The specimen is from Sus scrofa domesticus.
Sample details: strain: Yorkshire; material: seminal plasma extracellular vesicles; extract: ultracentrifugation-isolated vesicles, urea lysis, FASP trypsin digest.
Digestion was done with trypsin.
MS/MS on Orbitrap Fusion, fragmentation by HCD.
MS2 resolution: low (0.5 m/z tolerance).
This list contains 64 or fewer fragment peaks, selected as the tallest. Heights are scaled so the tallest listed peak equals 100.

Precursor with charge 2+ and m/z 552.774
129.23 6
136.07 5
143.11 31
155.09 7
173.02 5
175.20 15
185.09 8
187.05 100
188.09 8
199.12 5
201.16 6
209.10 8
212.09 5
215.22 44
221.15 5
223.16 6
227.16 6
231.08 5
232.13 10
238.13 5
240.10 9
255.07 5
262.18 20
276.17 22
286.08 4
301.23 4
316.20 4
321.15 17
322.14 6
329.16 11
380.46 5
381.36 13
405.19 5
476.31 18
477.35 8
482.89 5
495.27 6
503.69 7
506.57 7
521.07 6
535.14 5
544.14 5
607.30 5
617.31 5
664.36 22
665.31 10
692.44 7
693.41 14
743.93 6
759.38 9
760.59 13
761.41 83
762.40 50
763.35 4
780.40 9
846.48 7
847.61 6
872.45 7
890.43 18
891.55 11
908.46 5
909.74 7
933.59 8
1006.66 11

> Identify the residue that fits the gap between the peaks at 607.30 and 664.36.
The peaks are 57.06 apart, matching glycine (G) with residue mass 57.02.

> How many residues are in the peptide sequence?
Peptide length = 10 residues.

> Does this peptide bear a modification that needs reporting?
No, none to report.

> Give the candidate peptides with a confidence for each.
* TLEPGMAETR, probability 99%

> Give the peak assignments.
[(175.20, "y1"), (187.05, "a2"), (215.22, "b2"), (276.17, "y2"), (316.20, "a3"), (381.36, "y7^2+"), (405.19, "y3"), (476.31, "y4"), (477.35, "y4 13C"), (607.30, "y5"), (664.36, "y6"), (665.31, "y6 13C"), (761.41, "y7"), (762.40, "y7 13C"), (872.45, "y8-H2O"), (890.43, "y8"), (891.55, "y8 13C")]